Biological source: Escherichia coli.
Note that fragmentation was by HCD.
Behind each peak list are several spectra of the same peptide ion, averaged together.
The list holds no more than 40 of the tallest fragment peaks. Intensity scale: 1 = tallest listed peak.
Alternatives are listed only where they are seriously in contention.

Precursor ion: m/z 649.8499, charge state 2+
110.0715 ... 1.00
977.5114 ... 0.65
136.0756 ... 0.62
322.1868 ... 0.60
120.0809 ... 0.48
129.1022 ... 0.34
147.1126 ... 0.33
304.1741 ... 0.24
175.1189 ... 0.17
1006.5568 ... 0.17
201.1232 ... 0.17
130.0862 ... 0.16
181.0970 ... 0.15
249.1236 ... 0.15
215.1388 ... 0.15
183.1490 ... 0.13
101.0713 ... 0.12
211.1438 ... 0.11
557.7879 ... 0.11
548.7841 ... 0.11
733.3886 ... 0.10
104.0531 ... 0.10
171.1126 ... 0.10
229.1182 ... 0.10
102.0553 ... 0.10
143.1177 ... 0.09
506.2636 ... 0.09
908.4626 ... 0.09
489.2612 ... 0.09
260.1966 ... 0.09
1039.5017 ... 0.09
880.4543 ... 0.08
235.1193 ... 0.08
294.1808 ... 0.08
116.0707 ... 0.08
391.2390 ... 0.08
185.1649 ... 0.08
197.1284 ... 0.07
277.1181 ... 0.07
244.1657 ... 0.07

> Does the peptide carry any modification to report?
Yes. On the peptide: deamidation on N9.

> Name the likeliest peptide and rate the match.
ALHPFGGIN[Deamidated]MIK
Certainty: 0.99
Other candidates: nothing close

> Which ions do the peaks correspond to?
imm(H) (110.0715), y9 (977.5114), b3 (322.1868), imm(F) (120.0809), y1-H2O (129.1022), y1 (147.1126), b3-H2O (304.1741), internal IN[Deamidated]-CO (201.1232), y1-NH3 (130.0862), y10 2+ (557.7879), y7 (733.3886), imm(M) (104.0531), internal GI (171.1126), internal IN[Deamidated] (229.1182), internal GI-CO (143.1177), y4 (506.2636), b9 (908.4626), y9 2+ (489.2612), y2 (260.1966), b10 (1039.5017), y8 (880.4543), internal HP (235.1193), y3 (391.2390)

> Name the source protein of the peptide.
PFL-like enzyme TdcE (tdcE, P42632), residues 113 to 124.